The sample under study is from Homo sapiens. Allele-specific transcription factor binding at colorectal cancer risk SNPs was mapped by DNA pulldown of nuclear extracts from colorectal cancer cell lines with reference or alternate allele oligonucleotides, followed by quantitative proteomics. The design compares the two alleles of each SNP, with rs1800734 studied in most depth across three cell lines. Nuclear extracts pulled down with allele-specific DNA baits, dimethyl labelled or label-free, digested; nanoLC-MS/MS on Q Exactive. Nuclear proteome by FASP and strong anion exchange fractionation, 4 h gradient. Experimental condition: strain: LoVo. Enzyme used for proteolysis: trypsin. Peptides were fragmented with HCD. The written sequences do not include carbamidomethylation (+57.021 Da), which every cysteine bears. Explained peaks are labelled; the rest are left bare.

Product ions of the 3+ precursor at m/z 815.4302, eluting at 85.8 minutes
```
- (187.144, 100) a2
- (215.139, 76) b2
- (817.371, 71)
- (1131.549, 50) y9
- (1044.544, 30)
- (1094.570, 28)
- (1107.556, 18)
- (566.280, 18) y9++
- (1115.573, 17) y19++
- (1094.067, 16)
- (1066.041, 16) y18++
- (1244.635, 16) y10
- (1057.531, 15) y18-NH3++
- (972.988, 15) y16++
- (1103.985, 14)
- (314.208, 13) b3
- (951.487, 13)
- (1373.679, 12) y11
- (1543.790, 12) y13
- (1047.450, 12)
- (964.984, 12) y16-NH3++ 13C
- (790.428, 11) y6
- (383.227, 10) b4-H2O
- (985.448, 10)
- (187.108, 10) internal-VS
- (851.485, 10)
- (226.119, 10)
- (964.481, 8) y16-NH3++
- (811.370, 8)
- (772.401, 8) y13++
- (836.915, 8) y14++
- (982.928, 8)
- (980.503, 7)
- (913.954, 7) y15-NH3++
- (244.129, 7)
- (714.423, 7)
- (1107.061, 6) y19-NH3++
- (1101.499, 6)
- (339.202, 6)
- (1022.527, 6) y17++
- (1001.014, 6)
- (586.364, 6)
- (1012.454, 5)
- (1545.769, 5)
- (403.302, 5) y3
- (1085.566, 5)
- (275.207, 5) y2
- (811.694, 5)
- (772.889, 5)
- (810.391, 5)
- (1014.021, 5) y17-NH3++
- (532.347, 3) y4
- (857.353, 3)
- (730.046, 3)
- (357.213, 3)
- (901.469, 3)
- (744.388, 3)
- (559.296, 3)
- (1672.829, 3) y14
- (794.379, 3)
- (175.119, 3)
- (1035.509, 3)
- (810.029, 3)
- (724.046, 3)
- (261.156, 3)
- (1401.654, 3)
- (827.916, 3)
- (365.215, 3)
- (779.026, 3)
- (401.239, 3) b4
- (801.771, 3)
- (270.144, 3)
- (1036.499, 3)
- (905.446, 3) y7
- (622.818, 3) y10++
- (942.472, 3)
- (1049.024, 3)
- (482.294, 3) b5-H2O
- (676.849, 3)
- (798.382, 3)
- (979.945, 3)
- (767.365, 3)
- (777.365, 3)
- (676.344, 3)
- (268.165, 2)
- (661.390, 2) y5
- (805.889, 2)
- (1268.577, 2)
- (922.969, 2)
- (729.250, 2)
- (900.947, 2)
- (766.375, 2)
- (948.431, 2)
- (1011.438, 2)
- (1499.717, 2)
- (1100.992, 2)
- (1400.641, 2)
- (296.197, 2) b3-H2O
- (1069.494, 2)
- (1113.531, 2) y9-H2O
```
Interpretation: TLVSVTK[Carbamyl]EGLELPEDEEEKKK - 0.99
Formula: C105H178N26O40 | Precursor error: -0.2 ppm | Explained intensity: 53% | Cleavages seen: 15 of 20 | Order not shown by the fragments: T1-L2, T6-K7, G9-L10, P13-E14